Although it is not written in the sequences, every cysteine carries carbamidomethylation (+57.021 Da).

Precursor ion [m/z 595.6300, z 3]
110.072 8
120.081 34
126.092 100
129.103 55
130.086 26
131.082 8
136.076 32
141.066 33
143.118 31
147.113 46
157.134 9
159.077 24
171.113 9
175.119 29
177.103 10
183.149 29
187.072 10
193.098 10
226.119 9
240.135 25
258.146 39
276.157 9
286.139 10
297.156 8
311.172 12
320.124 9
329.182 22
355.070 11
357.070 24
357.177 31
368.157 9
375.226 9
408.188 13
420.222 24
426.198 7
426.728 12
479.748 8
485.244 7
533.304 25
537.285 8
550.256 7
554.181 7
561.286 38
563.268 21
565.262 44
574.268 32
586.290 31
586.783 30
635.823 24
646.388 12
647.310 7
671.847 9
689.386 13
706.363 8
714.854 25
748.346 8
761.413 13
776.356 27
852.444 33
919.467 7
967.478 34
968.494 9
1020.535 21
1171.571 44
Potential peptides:
#1 [+42.0106]-ADKSAVGFDYKGEVEK [secure]
Modifications: acetylation on the N-terminus; Calculated monoisotopic mass: 1783.8628 Da; Bonds covered: 10 of 15; Source protein: Hematopoietic lineage cell-specific protein (HCLS1, P14317); Neutral mass: 1783.868 Da
Fragment assignments:
110.072 8 ?
120.081 34 imm. F
126.092 100 ?
129.103 55 y1-18
130.086 26 y1-17
131.082 8 ?
136.076 32 imm. Y
141.066 33 ?
143.118 31 ?
147.113 46 y1
157.134 9 ?
159.077 24 ?
171.113 9 ?
175.119 29 ?
177.103 10 ?
183.149 29 ?
187.072 10 ?
193.098 10 ?
226.119 9 ?
240.135 25 ?
258.146 39 y2-18
276.157 9 y2
286.139 10 GEV internal
297.156 8 ?
311.172 12 ?
320.124 9 GFD internal
329.182 22 a3
355.070 11 ?
357.070 24 ?
357.177 31 b3
368.157 9 ?
375.226 9 y3
408.188 13 ?
420.222 24 ?
426.198 7 b4-18
426.728 12 y7^2+
479.748 8 ?
485.244 7 ?
533.304 25 ?
537.285 8 ?
550.256 7 ?
554.181 7 ?
561.286 38 y5
563.268 21 ?
565.262 44 ?
574.268 32 ?
586.290 31 y10^2+
586.783 30 ?
635.823 24 y11^2+
646.388 12 ?
647.310 7 ?
671.847 9 ?
689.386 13 y6
706.363 8 ?
714.854 25 y13^2+
748.346 8 ?
761.413 13 ?
776.356 27 ?
852.444 33 y7
919.467 7 ?
967.478 34 y8
968.494 9 ?
1020.535 21 ?
1171.571 44 y10

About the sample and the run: The biological source of the sample is Homo sapiens. Protease: trypsin. Ions fragmented via HCD.